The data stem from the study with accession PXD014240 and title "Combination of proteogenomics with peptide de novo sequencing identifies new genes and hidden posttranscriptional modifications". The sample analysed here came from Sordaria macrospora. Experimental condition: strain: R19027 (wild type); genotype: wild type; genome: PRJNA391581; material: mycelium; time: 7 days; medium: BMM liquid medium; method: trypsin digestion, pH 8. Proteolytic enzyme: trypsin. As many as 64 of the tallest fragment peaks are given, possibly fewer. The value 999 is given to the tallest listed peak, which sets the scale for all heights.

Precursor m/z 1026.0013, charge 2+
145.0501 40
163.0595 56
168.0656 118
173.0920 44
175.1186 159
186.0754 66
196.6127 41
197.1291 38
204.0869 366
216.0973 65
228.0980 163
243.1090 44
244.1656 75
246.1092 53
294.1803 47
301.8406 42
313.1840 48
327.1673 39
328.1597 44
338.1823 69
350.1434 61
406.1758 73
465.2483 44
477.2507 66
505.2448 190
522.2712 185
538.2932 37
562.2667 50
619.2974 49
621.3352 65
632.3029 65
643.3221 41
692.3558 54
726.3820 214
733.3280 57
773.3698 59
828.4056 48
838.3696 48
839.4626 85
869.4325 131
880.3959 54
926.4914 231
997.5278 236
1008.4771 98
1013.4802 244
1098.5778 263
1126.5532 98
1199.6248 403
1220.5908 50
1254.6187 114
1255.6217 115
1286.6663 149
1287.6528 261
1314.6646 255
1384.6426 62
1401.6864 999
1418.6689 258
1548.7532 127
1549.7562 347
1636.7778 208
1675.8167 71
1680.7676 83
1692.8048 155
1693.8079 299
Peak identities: 175.1186 (y1 +R), 338.1823 (y2 +Y), 538.2932 (y4 +SI), 726.3820 (y6 +ST), 839.4626 (y7 +L), 926.4914 (y8 +S), 997.5278 (y9 +A), 1098.5778 (y10 +T), 1199.6248 (y11 +T), 1286.6663 (y12 +S), 1401.6864 (y13 +N(+0.98)), 1548.7532 (y14 +F), 1692.8048 (y16 +GS), 246.1092 (b3 +ASS), 621.3352 (y5-18), 228.0980 (b3-18), 632.3029 (b7-18), 173.0920 (internal-TA), 1693.8079 (y16 13C)
Sequence: ASSLGSFN(+0.98)STTASLSTSIYR
Chance of being right: 0.95
Elemental formula: C87H139N23O34 | Calculated monoisotopic mass: 2049.9855 Da | Explained intensity: 45% | Source protein: S-adenosyl-L-methionine-dependent methyltransferase (SMACR_12884, A0A8S8ZBU3) | Residues: 60-79 | Taxon: Sordaria macrospora | Observed mass: 2049.988 Da